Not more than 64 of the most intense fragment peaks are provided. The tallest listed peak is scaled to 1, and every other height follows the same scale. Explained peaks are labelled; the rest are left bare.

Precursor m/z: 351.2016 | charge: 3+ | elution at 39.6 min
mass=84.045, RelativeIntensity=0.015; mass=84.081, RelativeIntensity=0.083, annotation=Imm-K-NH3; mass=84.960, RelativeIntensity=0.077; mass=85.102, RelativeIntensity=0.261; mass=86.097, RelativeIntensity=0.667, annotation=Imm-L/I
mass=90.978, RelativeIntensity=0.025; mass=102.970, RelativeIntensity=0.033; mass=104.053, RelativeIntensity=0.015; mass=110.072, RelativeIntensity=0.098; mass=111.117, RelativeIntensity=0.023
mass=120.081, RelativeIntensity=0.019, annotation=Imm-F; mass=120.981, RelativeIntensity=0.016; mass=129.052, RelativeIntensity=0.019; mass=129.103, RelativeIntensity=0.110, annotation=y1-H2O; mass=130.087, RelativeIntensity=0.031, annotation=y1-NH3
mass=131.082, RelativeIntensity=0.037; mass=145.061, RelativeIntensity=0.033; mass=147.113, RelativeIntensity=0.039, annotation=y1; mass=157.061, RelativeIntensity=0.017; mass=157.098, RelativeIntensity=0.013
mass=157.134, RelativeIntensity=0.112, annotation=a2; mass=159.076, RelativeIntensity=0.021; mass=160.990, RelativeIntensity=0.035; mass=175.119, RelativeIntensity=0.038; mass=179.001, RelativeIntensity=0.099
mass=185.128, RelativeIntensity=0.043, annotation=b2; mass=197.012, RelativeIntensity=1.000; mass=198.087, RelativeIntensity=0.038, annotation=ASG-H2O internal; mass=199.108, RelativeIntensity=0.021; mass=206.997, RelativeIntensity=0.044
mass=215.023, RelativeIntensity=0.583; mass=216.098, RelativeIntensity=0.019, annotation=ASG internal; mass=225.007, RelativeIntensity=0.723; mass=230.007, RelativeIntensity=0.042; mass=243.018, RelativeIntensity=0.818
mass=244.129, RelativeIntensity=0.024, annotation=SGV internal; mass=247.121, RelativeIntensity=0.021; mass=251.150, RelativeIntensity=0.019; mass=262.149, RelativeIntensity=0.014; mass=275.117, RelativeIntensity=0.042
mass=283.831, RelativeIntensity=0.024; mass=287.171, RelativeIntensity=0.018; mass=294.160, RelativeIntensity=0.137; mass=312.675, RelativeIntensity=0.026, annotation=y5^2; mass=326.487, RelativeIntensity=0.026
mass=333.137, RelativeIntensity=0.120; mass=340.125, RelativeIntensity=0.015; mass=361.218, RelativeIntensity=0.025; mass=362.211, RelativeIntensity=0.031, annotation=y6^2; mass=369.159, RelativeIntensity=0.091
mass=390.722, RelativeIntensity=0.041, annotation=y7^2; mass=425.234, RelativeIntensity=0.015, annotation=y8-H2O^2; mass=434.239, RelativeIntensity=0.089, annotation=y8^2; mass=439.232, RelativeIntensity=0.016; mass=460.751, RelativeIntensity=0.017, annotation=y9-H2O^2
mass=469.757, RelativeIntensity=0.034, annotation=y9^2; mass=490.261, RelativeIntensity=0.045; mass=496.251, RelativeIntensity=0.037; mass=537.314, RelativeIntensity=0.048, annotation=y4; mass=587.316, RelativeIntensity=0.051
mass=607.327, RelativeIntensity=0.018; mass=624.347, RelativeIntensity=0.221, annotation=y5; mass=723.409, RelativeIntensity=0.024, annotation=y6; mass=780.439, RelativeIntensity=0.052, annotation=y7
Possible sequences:
* LASGVSSRFK (99%)
Monoisotopic mass: 1050.5822 Da
Matched intensity: 27%
Backbone bonds with an ion: 7 of 9
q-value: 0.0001
Neutral mass: 1050.583 Da

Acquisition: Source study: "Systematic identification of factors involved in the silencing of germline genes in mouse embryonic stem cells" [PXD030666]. The specimen is from Mus musculus. Recorded for this sample: material: embryonic stem cells; genotype: Usp7 knockout; treatment: anti-USP7 immunoprecipitation; extract: USP7 immunoprecipitate. Proteolytic enzyme: trypsin. The instrument used was Q Exactive Plus.